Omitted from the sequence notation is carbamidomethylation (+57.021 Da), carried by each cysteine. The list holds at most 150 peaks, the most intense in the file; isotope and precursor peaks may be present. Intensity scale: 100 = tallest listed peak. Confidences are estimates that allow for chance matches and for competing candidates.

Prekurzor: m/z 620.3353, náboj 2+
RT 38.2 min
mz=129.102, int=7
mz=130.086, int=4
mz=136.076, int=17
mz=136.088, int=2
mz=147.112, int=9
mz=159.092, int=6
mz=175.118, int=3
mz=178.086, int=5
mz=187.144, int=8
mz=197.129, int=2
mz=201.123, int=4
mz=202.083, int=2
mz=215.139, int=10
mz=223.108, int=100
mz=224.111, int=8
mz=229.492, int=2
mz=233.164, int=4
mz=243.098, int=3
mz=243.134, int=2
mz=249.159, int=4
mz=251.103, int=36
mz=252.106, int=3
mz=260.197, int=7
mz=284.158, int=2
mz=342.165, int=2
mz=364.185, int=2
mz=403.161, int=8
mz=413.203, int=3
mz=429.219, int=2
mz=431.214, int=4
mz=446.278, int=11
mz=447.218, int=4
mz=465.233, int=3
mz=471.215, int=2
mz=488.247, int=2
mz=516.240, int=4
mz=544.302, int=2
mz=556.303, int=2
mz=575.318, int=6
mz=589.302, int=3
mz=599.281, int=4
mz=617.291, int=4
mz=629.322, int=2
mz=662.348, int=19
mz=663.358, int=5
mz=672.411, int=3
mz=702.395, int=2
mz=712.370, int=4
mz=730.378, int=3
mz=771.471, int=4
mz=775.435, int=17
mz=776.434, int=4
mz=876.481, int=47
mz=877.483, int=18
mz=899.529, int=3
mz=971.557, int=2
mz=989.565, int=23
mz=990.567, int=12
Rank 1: SYITLSEWLK
Estimated probability: 0.99
PTMs: none | Elemental formula: C59H90N12O17 | Calculated monoisotopic mass: 1238.6547 Da | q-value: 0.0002 | Neutral mass: 1238.656 Da
Identified fragments:
y(1) +K: 147.112
y(2) +L: 260.197
y(3) +W: 446.278
y(4) +E: 575.318
y(5) +S: 662.348
y(6) +L: 775.435
y(7) +T: 876.481
y(8) +I: 989.565
b(2) +SY: 251.103
b(3) +I: 364.185
b(4) +T: 465.233
y(1)-H2O: 129.102
y(1)-NH3: 130.086
y(8)-H2O: 971.557
b(4)-H2O: 447.218
a(2): 223.108
int. IT-CO: 187.144
int. IT-H2O: 197.129
int. LS: 201.123
int. IT: 215.139
int. SEW: 403.161
int. TLSE: 431.214
int. LSEW: 516.240
imm(Y): 136.076
imm(W): 159.092
a(2) 13C: 224.111
b(2) 13C: 252.106
y(6) 13C: 776.434
y(7) 13C: 877.483
y(8) 13C: 990.567

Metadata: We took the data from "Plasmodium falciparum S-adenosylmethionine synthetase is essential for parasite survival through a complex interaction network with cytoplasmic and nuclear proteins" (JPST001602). Conditions of this sample: organism: Plasmodium falciparum; strain: NF54; extract: streptavidin pull-down of biotinylated proteins; method: nanoLC-MS/MS Orbitrap Exploris 480 DDA positive mode. For digestion, trypsin was used. The fragments were produced by HCD.